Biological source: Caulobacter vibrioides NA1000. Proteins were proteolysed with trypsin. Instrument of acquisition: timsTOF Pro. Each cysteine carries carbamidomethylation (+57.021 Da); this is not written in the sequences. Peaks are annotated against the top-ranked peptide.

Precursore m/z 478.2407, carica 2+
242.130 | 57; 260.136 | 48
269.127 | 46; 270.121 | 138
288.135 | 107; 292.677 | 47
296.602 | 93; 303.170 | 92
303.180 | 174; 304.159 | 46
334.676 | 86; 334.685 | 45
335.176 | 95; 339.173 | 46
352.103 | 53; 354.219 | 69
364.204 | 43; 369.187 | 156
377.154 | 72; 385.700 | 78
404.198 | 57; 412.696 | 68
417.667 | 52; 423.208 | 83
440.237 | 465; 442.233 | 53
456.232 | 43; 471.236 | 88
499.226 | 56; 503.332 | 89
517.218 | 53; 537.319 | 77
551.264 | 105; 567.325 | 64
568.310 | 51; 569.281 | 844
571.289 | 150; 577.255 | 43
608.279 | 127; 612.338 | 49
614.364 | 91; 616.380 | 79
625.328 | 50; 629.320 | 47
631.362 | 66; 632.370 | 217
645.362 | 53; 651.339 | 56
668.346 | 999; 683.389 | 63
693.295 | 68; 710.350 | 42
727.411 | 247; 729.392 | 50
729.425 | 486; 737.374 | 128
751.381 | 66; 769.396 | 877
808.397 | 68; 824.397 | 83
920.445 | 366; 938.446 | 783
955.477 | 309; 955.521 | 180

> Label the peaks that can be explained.
668.346 y6, 769.396 y7, 569.281 y5, 440.237 y4, 955.477 prec, 303.180 y3, 369.187 b3-H2O, 270.121 b2-H2O, 288.135 b2, 551.264 y5-H2O, 334.676 y6++, 423.208 y4-NH3, 751.381 y7-H2O, 260.136 a2

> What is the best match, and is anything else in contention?
WTVEHGAR (near certain)

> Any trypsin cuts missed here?
Zero.

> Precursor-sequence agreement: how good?
Calculated m/z: 478.2409; error: -0.3 ppm.

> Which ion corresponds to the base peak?
m/z 668.346 represents y6, namely the last 6 residues (VEHGAR), charge 1+.

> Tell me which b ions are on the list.
b2.